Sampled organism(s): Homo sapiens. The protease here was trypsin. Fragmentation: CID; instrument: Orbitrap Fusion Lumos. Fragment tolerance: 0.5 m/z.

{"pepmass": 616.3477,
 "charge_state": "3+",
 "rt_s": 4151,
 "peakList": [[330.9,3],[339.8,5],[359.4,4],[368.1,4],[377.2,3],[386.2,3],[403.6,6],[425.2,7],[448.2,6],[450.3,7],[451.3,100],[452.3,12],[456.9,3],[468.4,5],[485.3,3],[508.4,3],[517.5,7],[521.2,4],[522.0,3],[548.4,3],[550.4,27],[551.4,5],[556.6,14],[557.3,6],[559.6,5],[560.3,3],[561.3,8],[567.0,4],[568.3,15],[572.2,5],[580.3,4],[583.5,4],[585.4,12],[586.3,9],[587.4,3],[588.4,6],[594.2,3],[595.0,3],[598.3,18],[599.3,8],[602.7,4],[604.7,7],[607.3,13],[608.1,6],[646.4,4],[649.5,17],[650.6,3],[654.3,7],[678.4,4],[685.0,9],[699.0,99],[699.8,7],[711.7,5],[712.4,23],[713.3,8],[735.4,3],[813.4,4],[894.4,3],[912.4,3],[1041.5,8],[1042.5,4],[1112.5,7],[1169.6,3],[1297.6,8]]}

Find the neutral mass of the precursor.
Result 1846.021 Da; calc: (m/z − 1.00728) × 3.

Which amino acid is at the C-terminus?
Lysine (K).

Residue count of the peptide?
15 residues.

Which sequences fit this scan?
DPIVMGVTVEAGQVK(tmtpro), very high

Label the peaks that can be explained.
| m/z | ion |
|---|---|
| 425.2 | b4 |
| 451.3 | y1 |
| 452.3 | y1 isotope |
| 550.4 | y2 |
| 551.4 | y2 isotope |
| 556.6 | b11^2+ |
| 568.3 | y8^2+ |
| 585.4 | b12^2+ |
| 646.4 | y10^2+ |
| 649.5 | b13^2+ |
| 678.4 | y3 |
| 699.0 | b14^2+ |
| 712.4 | b7 |
| 713.3 | b7 isotope |
| 735.4 | y4 |
| 813.4 | b8 |
| 912.4 | b9 |
| 1041.5 | b10 |
| 1042.5 | b10 isotope |
| 1112.5 | b11 |
| 1169.6 | b12 |
| 1297.6 | b13 |